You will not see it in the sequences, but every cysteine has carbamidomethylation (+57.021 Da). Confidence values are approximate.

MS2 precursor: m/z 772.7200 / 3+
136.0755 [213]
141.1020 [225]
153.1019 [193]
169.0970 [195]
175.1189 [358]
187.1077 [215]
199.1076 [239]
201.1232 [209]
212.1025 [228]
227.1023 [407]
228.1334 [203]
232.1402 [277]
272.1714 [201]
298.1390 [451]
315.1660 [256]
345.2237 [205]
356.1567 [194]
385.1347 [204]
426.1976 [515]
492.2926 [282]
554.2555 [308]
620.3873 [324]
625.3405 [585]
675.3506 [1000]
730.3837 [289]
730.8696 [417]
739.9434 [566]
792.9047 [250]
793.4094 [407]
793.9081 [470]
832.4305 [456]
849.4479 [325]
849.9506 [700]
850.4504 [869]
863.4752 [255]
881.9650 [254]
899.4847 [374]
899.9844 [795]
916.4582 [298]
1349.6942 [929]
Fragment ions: nothing assigned
Call: unknown

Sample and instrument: Taxonomy: Homo sapiens. The sample: material: urine; clinical group: healthy; extract: protein fraction (ultrafiltration retentate, digested); fraction: fraction 6; method: LC-MS/MS, Q Exactive. The method of fragmentation was HCD.